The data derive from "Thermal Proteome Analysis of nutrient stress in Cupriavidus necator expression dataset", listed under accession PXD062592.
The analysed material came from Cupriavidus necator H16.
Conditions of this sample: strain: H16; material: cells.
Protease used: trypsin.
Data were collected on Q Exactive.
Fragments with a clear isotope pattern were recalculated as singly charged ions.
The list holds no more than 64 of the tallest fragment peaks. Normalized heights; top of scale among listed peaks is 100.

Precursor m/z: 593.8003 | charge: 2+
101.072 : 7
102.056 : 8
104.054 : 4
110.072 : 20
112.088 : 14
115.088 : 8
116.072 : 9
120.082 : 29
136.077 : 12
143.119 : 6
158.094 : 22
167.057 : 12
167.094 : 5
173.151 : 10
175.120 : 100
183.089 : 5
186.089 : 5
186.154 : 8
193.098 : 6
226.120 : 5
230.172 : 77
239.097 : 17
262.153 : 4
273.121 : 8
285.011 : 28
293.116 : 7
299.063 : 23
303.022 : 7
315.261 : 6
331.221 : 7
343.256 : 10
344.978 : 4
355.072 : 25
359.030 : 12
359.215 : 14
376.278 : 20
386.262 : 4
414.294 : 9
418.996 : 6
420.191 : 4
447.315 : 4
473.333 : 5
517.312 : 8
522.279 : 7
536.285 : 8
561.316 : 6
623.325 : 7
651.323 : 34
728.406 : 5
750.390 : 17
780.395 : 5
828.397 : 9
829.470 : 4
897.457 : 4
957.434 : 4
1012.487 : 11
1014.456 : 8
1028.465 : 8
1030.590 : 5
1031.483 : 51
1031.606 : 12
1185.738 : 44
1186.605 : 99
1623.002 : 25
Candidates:
1. [+229.1629]-EYEVFDR: high
Theoretical neutral mass: 1185.5869 Da; Mass error: -0.7 ppm; Bonds covered: 6 of 6; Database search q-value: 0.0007; Species: Cupriavidus necator; Residues whose order the peaks leave open: none
Annotated peaks: y1 at 175.120; y4 at 536.285; y6 at 828.397; b1 at 359.215; b2 at 522.279; b3 at 651.323; b4 at 750.390; b5 at 897.457; b6 at 1012.487; y1-NH3 at 158.094; y2-NH3 at 273.121; y3-NH3 at 420.191; a1 at 331.221; a3 at 623.325; prec at 1186.605; imm(E) at 102.056; imm(R-NH3) at 112.088; imm(F) at 120.082; imm(Y) at 136.077; whole tag at 230.172